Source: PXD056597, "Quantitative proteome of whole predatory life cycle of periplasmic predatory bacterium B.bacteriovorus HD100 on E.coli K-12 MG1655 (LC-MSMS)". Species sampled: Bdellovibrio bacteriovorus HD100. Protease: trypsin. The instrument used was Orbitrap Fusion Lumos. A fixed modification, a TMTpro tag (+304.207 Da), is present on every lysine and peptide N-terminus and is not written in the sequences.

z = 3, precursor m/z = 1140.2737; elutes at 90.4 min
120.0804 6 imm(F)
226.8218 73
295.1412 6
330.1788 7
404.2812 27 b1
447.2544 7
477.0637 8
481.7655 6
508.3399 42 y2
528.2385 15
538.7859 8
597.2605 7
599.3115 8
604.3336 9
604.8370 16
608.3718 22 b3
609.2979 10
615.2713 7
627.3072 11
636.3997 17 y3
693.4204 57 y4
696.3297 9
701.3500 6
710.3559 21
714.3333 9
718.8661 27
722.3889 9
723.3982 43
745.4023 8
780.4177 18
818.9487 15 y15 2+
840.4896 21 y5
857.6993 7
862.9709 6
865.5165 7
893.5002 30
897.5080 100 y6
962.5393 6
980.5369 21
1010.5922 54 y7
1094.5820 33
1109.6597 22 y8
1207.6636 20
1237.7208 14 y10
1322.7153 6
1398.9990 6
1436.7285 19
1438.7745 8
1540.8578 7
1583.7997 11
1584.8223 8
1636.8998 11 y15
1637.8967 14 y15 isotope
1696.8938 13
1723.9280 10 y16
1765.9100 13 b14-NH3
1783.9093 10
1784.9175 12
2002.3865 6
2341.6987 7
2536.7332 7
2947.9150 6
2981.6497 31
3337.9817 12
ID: VGFNGLSNINDFLSPTGGSGAVIGFGQGK
Estimated probability: 0.90
Also possible: none close
Formula: C141[13C]14H242N36[15N]4O46 | Calculated monoisotopic mass: 3417.8178 Da | Precursor error: -5.4 ppm | Backbone bonds with an ion: 12 of 28 | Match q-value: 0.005 | Observed mass: 3417.799 Da